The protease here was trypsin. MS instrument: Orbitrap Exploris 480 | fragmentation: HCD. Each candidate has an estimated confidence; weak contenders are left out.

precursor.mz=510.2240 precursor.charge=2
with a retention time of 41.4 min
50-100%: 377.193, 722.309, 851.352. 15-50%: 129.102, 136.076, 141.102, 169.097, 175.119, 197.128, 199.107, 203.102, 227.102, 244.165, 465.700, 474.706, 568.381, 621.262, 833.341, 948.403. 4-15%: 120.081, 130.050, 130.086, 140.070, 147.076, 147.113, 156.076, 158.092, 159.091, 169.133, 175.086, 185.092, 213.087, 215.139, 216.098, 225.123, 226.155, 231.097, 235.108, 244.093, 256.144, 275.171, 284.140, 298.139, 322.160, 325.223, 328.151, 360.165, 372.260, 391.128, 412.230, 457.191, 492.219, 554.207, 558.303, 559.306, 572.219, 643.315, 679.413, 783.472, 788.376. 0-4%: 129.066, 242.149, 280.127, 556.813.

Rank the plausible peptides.
APETEDW[Oxidation]R (highly likely)

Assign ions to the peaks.
175.119 is y_1+ | 377.193 is y_2+ | 492.219 is y_3+ | 621.262 is y_4+ | 722.309 is y_5+ | 851.352 is y_6+ | 948.403 is y_7+ | 474.706 is y_7++ | 169.097 is b_2+ | 298.139 is b_3+ | 158.092 is y_1-NH3+ | 360.165 is y_2-NH3+ | 833.341 is y_6-H2O+ | 465.700 is y_7-H2O++ | 280.127 is b_3-H2O+ | 141.102 is a_2+ | 199.107 is PE-CO internal | 203.102 is ET-CO internal | 213.087 is ET-H2O internal | 227.102 is PE internal | 231.097 is ET internal | 328.151 is PET internal | 457.191 is PETE internal | 572.219 is PETED internal | 159.091 is imm. W

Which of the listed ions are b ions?
b2 and b3.

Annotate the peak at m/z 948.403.
Ion y_7+ is the peak at m/z 948.403: the last 7 residues (PETEDWR), charge 1+.